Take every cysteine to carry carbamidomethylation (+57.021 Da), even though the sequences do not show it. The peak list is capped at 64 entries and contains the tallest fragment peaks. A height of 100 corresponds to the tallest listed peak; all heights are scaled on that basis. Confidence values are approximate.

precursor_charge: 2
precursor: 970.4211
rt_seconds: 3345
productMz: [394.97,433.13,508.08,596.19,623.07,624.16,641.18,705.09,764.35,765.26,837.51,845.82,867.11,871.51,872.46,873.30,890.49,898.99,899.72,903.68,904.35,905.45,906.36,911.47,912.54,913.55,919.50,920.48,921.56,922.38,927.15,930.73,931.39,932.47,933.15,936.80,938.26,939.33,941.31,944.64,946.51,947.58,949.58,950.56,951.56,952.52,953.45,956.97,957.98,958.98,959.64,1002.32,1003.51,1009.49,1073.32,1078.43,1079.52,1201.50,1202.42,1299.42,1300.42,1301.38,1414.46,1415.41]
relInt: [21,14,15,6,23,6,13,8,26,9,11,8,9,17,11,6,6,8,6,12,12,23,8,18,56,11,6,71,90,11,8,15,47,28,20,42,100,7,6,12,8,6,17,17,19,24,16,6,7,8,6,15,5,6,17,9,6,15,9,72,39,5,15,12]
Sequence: EPADLDPEAAS(ph)PAYSQAK (secure, 98%)
Molecular formula: C80H123N20O34P; Theoretical neutral mass: 1938.8248 Da; Precursor error: +1.5 ppm; Share of listed intensity explained: 53%; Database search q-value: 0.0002; Taxon: Mus musculus; Measured neutral mass: 1938.828 Da; Residues whose order the peaks leave open: E1-L5, S11-A13, S15-K18
Fragment assignments: [(433.13, "y4"), (596.19, "y5 +Y"), (931.39, "y8 +S(ph)PA"), (1002.32, "y9 +A"), (1073.32, "y10 +A"), (1202.42, "y11 +E"), (1299.42, "y12 +P"), (1414.46, "y13 +D"), (641.18, "b6"), (867.11, "b8 +PE"), (938.26, "b9 +A"), (1009.49, "b10 +A"), (904.35, "y9-H3PO4"), (1201.50, "y12-H3PO4"), (394.97, "b4-H2O"), (508.08, "b5-H2O"), (623.07, "b6-H2O"), (1078.43, "b11-H3PO4"), (764.35, "y7 or y14++"), (921.56, "precursor-H3PO4++"), (932.47, "y8 isotope"), (939.33, "b9 isotope"), (1003.51, "y9 isotope"), (1079.52, "b11-H3PO4 isotope"), (1300.42, "y12 isotope"), (1415.41, "y13 isotope")]

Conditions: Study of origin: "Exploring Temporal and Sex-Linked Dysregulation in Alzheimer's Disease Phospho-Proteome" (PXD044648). The sample analysed here came from Mus musculus. Sample conditions: material: hippocampus; time: 9 months of age; extract: TiO2-enriched phosphopeptides. Digestion of the proteins employed trypsin. Acquisition: CID on LTQ Orbitrap Elite. Fragment m/z values are accurate only to about 0.5.